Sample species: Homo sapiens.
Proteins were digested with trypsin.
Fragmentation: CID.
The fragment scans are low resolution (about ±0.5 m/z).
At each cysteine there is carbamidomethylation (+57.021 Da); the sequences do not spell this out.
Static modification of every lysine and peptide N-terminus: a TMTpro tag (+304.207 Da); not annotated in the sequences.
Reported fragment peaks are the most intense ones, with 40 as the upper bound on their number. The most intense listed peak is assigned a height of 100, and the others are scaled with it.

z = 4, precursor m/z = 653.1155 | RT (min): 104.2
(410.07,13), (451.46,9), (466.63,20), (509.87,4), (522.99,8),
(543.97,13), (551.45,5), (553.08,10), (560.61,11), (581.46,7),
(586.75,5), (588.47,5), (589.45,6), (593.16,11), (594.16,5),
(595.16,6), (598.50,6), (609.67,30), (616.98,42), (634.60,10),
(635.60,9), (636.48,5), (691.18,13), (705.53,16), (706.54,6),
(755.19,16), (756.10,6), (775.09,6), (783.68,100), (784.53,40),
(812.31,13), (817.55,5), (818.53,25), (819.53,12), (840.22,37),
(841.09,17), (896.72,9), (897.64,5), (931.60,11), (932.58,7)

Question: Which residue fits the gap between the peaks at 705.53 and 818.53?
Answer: Observed difference: 113.00. Matching residue: leucine or isoleucine (L/I). Residue mass: 113.08.

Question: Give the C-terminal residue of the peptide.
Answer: It is arginine (R).

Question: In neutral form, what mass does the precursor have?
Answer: Take the m/z, subtract 1.00728, multiply what remains by 4, and you get 2608.433 Da.

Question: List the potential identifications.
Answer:
1. LSAELLLGQLNAEHAEADVRR	secure, 99%

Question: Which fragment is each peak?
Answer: 634.60 (y11++); 691.18 (y12++); 755.19 (y13++); 783.68 (y14++); 840.22 (y15++); 560.61 (y15+++); 896.72 (y16++); 705.53 (b4); 818.53 (b5); 931.60 (b6); 706.54 (b4 13C); 819.53 (b5 13C); 932.58 (b6 13C)